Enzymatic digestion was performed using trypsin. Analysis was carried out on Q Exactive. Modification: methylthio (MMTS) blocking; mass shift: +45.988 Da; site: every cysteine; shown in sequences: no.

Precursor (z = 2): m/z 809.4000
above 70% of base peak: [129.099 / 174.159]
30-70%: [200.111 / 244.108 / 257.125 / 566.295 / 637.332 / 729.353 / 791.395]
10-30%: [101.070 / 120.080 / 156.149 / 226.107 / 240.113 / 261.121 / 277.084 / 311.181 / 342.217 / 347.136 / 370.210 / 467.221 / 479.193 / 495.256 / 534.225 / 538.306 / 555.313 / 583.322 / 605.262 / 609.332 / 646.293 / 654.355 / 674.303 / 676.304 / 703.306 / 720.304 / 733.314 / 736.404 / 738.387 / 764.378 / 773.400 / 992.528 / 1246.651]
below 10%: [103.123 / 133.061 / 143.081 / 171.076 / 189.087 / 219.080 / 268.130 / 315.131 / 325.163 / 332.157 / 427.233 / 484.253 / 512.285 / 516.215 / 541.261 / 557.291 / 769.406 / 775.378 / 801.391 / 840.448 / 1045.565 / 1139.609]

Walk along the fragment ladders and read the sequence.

The neutral mass calculated from the precursor m/z 809.4000 and charge 2+ is 1616.785 Da.

The y ladder begins at 19.018 (water plus a proton) and is read from the C-terminus:
y1 133.061: +114.043 = N
y2 261.121: +128.060 = Q
y3 332.157: +71.036 = A
y4 479.193: +147.036 = M(+15.99)
MH+ exceeds the last y ion by 1138.60, corresponding to a gap that this step does not resolve

b ions in order from the N-terminus, measured from a proton (1.007):
b2 143.081: +142.074 = possibly A + A
b3 257.125: +114.044 = N
b4 370.210: +113.085 = L/I
b5 427.233: +57.023 = G
b6 484.253: +57.020 = G
b7 583.322: +99.069 = V
b8 654.355: +71.033 = A
b? 840.448: +186.093 = a gap that may be W, or S + V (this step gives no order)
b? 1139.609: +299.161 = a gap that may be L/I + W (this step gives no order)

Reading, N- to C-terminus: [142.074 Da]NLGGVA[186.093 Da][299.161 Da]M(ox)AQN (unresolved stretches are given as masses). Any L could be I.

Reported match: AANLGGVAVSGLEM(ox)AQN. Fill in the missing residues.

142.074 = AA (calculated 142.074)
186.093 = VS (calculated 186.100)
299.161 = GLE (calculated 299.148)
Peptide mass: 1616.783 Da (calculated).

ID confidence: very strong
Fragment assignments: b_7-NH3 566.30, b_3 257.13, b_8-NH3 637.33, b_8 654.36, y_2 261.12, b_9-NH3 736.40, b_7 583.32, y_6-H2O 703.31, internal-M(ox)AQ 347.14, imm(Q) 101.07, b_6-NH3 467.22, a_4 342.22, b_4 370.21, y_4 479.19, b_13 1139.61, b_2 143.08, y_3 332.16, b_5 427.23, y_1 133.06, b_10 840.45, y_3-NH3 315.13, b_6 484.25